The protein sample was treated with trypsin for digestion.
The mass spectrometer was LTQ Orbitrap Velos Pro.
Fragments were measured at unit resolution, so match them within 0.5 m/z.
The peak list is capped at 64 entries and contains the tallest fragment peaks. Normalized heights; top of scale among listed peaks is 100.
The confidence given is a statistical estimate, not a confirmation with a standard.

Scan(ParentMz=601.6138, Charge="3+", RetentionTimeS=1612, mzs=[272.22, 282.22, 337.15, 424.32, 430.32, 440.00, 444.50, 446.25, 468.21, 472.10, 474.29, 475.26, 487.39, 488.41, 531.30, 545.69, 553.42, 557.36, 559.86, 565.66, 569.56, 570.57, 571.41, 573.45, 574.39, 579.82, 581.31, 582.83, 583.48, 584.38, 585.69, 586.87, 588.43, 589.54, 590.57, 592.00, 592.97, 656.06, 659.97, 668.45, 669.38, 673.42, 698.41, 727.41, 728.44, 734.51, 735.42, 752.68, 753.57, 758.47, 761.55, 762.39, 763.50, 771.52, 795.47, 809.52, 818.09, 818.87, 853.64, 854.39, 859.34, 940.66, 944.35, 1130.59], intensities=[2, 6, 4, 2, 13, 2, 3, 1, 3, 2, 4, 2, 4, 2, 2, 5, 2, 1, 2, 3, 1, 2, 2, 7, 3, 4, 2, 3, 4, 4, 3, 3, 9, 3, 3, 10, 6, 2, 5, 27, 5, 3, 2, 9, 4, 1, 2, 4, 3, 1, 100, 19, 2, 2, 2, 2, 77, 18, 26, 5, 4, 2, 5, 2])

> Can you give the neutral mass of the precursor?
The value is 1801.820 Da, the product of (m/z − 1.00728) and 3.

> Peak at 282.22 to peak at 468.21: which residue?
The peaks are 185.99 apart, matching tryptophan (W) with residue mass 186.08.

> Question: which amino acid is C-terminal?
That is arginine (R).

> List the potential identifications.
PAIWC[Carbamidomethyl]NSDADNDRLR (high)

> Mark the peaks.
- 673.42: y5
- 859.34: y7
- 430.32: y7^2
- 588.43: y10^2
- 668.45: y11^2
- 761.55: y12^2
- 818.09: y13^2
- 853.64: y14^2
- 282.22: b3
- 468.21: b4
- 944.35: b8
- 565.66: b10^2

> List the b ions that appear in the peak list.
b3, b4, b8 and b10.

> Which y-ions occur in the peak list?
y5, y7, y10, y11, y12, y13 and y14.

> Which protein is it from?
Serine protease Hip1 (hip1, P9WHR3), residues 149 to 163.